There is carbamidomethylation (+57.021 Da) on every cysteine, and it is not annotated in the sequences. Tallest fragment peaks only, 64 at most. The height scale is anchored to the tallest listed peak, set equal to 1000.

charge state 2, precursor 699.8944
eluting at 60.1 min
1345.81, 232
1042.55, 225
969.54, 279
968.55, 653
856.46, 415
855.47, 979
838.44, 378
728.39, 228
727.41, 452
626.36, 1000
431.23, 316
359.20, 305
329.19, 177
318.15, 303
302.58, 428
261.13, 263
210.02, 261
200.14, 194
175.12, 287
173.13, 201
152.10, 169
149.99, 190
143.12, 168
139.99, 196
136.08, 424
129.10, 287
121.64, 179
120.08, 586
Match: IGLM(+15.99)IQTPGLPSR
How sure: very strong, 99%
Formula: C61H107N17O18S
Share of listed intensity explained: 52%
Bonds covered: 6 of 12
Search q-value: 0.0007
From protein: MIF4G domain-containing protein (ASPBRDRAFT_195873, A0A1L9UJ41)
Position in protein: 1323-1335
Taxon: Aspergillus brasiliensis
Residues whose order the peaks leave open: I1-M4, P8-L10, P11-S12
Fragment matches: 143.12 -> a2; 175.12 -> y1; 261.13 -> internal LM(+15.99); 318.15 -> internal GLM(+15.99); 359.20 -> y3; 431.23 -> b4; 626.36 -> y6; 727.41 -> y7; 838.44 -> y8-NH3; 855.47 -> y8; 968.55 -> y9

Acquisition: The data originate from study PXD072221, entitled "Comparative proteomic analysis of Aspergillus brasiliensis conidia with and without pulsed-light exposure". Sample: Aspergillus brasiliensis CBS 101740. The digesting enzyme was trypsin. Instrument: Q Exactive HF.